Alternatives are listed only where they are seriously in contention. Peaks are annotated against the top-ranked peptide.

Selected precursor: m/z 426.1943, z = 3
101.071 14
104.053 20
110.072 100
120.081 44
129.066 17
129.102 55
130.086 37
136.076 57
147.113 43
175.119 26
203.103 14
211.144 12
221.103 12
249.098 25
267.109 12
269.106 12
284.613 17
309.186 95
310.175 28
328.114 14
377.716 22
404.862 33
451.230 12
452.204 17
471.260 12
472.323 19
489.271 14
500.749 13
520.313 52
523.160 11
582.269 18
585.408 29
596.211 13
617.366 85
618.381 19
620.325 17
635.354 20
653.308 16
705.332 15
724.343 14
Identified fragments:
147.11	y1 +K
310.18	y2 +Y
520.31	y4 +PL
617.37	y5 +P
309.19	y5^2
377.72	y6^2 +H
500.75	y8^2 +DM
129.10	y1-H2O
130.09	y1-NH3
328.11	b3-CH4SO
596.21	b5-CH4SO
404.86	p-CH4SO^3
211.14	internal PL
269.11	internal MH
471.26	internal PPLY
104.05	Imm-M
110.07	Imm-H
136.08	Imm-Y
Ranking:
- M[+15.9949]EDMHPPLYK, probability 80%
- MEDM[+15.9949]HPPLYK, probability 20%
The doubt is over which residue is modified.
Neutral mass: 1275.561 Da

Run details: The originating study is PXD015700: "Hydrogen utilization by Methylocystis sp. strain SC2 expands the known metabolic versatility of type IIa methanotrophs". Sampled organism(s): Methylocystis hydrogenophila. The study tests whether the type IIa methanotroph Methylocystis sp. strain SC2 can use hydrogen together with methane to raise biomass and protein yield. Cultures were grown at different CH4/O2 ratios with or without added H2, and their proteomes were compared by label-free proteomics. Experimental condition: strain: SC2; material: cells. Digestion: trypsin. Note that the instrument was Q Exactive.